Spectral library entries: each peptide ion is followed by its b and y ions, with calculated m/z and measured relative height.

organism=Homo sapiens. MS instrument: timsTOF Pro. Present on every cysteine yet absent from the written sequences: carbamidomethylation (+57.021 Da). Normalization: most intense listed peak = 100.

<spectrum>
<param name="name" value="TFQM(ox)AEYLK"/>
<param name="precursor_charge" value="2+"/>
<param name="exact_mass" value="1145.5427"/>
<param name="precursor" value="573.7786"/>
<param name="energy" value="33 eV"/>
<mz_array>377.1819 423.2602 524.2173 595.2545 623.3399 770.3753 887.3604 898.4339 1045.5023</mz_array>
<intensity_array>23 72 100 70 83 60 43 49 68</intensity_array>
<ann>"b3+" "y3+" "b4+" "b5+" "y5+" "y6+" "b7+" "y7+" "y8+"</ann>
</spectrum>

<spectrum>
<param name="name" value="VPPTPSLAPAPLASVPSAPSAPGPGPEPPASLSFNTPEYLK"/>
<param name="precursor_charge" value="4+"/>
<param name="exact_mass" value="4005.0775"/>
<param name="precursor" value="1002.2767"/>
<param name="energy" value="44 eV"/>
<mz_array>260.1969 294.1812 395.2289 423.2602 579.3137 649.3555 692.3978 733.8799 750.4033 763.4349 782.4063 864.4462 931.5247 972.4911 1001.0018 1011.5146 1049.5282 1085.0468 1098.5466 1128.5627 1141.6616 1177.0891 1211.6306 1212.6077 1298.6627 1299.7307 1304.6501 1398.7991</mz_array>
<intensity_array>90 39 24 35 29 72 53 34 10 75 45 30 79 61 65 36 100 69 10 62 38 40 28 11 65 39 58 23</intensity_array>
<ann>"y2+" "b3+" "b4+" "y3+" "b6+" "y5+" "b7+" "y13++" "y6+" "b8+" "y14++" "y7+" "b10+" "y18++" "y19++" "y8+" "y20++" "y21++" "y9+" "y22++" "b12+" "y23++" "y10+" "y24++" "y11+" "b14+" "y26++" "b15+"</ann>
</spectrum>

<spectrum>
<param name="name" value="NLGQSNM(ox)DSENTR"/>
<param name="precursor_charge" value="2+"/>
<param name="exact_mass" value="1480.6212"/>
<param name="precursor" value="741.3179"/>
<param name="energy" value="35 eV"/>
<mz_array>228.1343 276.1666 390.2096 413.2143 500.2463 519.2521 606.2842 614.2892 721.3111 868.3465 982.3895 1069.4215 1197.4801 1254.5015</mz_array>
<intensity_array>54 55 52 21 23 44 100 46 20 48 38 46 29 47</intensity_array>
<ann>"b2+" "y2+" "y3+" "b4+" "b5+" "y4+" "y5+" "b6+" "y6+" "y7+" "y8+" "y9+" "y10+" "y11+"</ann>
</spectrum>

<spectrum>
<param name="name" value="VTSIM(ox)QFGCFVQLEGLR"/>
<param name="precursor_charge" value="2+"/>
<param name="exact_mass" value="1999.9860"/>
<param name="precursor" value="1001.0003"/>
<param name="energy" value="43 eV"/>
<mz_array>288.1554 345.2245 474.2671 548.2748 587.3511 676.3334 715.4097 814.4781 880.4233 1121.5771 1178.5986 1453.7257</mz_array>
<intensity_array>100 38 14 58 34 62 71 68 57 74 57 14</intensity_array>
<ann>"b3+" "y3+" "y4+" "b5+" "y5+" "b6+" "y6+" "y7+" "b8+" "y9+" "y10+" "y12+"</ann>
</spectrum>

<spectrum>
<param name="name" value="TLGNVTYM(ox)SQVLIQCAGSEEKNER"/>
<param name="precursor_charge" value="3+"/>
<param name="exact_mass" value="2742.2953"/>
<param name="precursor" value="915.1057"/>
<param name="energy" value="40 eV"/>
<mz_array>215.1390 272.1605 386.2034 418.2045 446.2120 474.7227 485.2718 510.2412 546.2994 586.3195 590.2566 654.2859 675.3420 710.8279 749.3828 767.3699 804.3846 816.9041 891.4166 896.4182 924.4495 948.4381 997.9672 1019.4752 1079.4988 1111.5088 1130.0226 1179.5059 1179.5569 1210.5773 1236.5784 1265.0890 1307.5645 1323.6614 1533.7325</mz_array>
<intensity_array>74 64 73 43 53 62 100 49 14 36 64 68 48 89 20 85 18 38 7 16 33 41 71 14 62 18 77 41 31 7 33 34 34 33 24</intensity_array>
<ann>"b2+" "b3+" "b4+" "y3+" "y7++" "y8++" "b5+" "y9++" "y4+" "b6+" "y10++" "y11++" "y5+" "y12++" "b7+" "y13++" "y6+" "y14++" "y7+" "b8+" "y16++" "y8+" "y17++" "y9+" "y18++" "b10+" "y19++" "y10+" "y20++" "b11+" "y21++" "y22++" "y11+" "b12+" "y13+"</ann>
</spectrum>

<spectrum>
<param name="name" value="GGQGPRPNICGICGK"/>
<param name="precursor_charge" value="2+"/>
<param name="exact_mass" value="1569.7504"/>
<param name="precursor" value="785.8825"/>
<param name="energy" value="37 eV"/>
<mz_array>204.1343 243.1088 364.1649 477.2490 534.2704 553.2841 694.3011 764.3798 877.4639 1018.4808 1037.4945 1207.6001 1367.6307 1424.6522</mz_array>
<intensity_array>100 11 53 56 22 69 42 19 42 19 44 29 22 22</intensity_array>
<ann>"y2+" "b3+" "y3+" "y4+" "y5+" "b6+" "y6+" "b8+" "b9+" "y9+" "b10+" "b12+" "b13+" "b14+"</ann>
</spectrum>

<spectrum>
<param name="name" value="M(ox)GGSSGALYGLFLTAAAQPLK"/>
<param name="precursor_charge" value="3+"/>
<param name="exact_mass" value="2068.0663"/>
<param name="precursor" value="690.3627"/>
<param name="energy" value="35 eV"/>
<mz_array>260.1969 357.2496 485.3082 493.1711 556.3453 564.2083 627.3824 677.2923 698.4196 799.4672 840.3557 897.3771 912.5513 1010.4612 1059.6198 1157.5295</mz_array>
<intensity_array>29 79 34 16 29 33 100 32 59 58 13 20 22 15 25 14</intensity_array>
<ann>"y2+" "y3+" "y4+" "b6+" "y5+" "b7+" "y6+" "b8+" "y7+" "y8+" "b9+" "b10+" "y9+" "b11+" "y10+" "b12+"</ann>
</spectrum>

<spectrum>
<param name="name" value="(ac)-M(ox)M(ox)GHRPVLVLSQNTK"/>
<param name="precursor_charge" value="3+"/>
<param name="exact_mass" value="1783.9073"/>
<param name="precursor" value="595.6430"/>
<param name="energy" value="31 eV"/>
<mz_array>248.1605 337.0887 344.1387 345.6927 362.2034 392.6651 394.1101 442.1993 451.7689 490.2620 498.7413 531.1690 548.2755 549.8295 577.2940 604.8176 627.8801 648.3336 687.2701 690.3781 696.4095 712.3629 724.9202 769.3843 789.4465 798.4379 819.9081 883.3913 902.5306 996.4753 1001.5990 1095.5438 1098.6517 1208.6278 1254.7528</mz_array>
<intensity_array>27 19 29 49 28 35 20 62 46 9 48 23 58 25 100 25 51 43 25 94 45 32 53 15 42 32 9 10 21 23 20 13 19 9 8</intensity_array>
<ann>"y2+" "b2+" "b5++" "y6++" "y3+" "b6++" "b3+" "b7++" "y8++" "y4+" "b8++" "b4+" "b9++" "y10++" "y5+" "b10++" "y11++" "b11++" "b5+" "y6+" "y12++" "b12++" "y13++" "b13++" "y7+" "y14++" "b14++" "b7+" "y8+" "b8+" "y9+" "b9+" "y10+" "b10+" "y11+"</ann>
</spectrum>

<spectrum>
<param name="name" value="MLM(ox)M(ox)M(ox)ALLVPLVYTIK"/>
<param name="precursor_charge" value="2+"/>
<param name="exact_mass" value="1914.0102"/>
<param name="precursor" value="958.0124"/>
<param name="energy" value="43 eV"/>
<mz_array>260.1969 361.2445 392.1672 524.3079 539.2026 623.3763 686.2380 736.4603 757.2751 833.5131 870.3592 932.5815 983.4432 1045.6656 1082.5117 1158.7496 1229.7867 1292.6486 1391.7169</mz_array>
<intensity_array>12 14 24 38 23 15 3 7 17 100 27 26 11 21 29 7 7 3 11</intensity_array>
<ann>"y2+" "y3+" "b3+" "y4+" "b4+" "y5+" "b5+" "y6+" "b6+" "y7+" "b7+" "y8+" "b8+" "y9+" "b9+" "y10+" "y11+" "b11+" "b12+"</ann>
</spectrum>

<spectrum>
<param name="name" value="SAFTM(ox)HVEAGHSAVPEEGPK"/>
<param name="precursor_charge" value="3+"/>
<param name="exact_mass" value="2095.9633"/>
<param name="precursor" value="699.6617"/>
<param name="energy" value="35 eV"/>
<mz_array>244.1656 301.1870 306.1448 407.1925 430.2296 525.7643 554.2279 554.2751 559.2722 589.7936 592.7613 636.2773 654.3149 656.3250 671.7959 691.2868 703.8492 721.3301 755.3934 772.3786 790.3552 826.4305 896.4202 898.8990 913.4625 919.3978 969.9543 975.9362 990.4349 1005.4729 1047.4564 1184.5154</mz_array>
<intensity_array>73 69 77 35 55 66 22 53 35 86 42 53 57 100 61 22 78 84 47 55 22 34 49 76 82 19 79 35 33 36 47 21</intensity_array>
<ann>"y2+" "y3+" "b3+" "b4+" "y4+" "y10++" "b5+" "y11++" "y5+" "y12++" "b11++" "b12++" "y13++" "y6+" "b13++" "b6+" "y14++" "b14++" "y7+" "y15++" "b7+" "y8+" "y17++" "b17++" "y9+" "b8+" "y18++" "b19++" "b9+" "y19++" "b10+" "b11+"</ann>
</spectrum>

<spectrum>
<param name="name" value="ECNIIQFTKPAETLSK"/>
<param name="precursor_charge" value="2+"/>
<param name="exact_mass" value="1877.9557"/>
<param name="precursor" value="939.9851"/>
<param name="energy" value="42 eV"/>
<mz_array>290.0805 404.1234 448.2766 517.2075 577.3192 630.2916 745.4091 873.5040</mz_array>
<intensity_array>38 60 100 48 51 65 31 74</intensity_array>
<ann>"b2+" "b3+" "y4+" "b4+" "y5+" "b5+" "y7+" "y8+"</ann>
</spectrum>